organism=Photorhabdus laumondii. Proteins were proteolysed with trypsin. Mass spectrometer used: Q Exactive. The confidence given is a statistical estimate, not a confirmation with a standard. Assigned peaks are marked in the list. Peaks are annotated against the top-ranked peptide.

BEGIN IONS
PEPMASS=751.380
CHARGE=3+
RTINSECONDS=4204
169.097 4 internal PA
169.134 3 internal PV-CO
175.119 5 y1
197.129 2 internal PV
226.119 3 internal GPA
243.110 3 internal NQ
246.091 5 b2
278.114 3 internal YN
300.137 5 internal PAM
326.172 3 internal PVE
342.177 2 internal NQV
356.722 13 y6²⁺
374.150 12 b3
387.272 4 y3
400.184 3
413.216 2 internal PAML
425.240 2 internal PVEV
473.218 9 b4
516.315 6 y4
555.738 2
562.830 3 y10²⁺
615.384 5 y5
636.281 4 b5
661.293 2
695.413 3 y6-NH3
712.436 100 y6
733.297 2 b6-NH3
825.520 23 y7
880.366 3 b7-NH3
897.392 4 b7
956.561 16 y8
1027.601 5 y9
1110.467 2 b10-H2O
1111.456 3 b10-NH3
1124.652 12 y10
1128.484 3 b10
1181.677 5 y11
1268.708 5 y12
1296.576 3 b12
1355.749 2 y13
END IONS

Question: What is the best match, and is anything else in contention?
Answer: MNQVYNFSSGPAMLPVEVLR
Confidence: 0.99

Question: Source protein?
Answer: Phosphoserine aminotransferase (serC, Q7N6D6), residues 1 to 20.

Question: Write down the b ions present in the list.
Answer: b2, b3, b4, b5, b7, b10 and b12.

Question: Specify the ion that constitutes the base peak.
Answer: The ion y6 gives the peak at m/z 712.436; it corresponds to the last 6 residues (PVEVLR), charge 1+.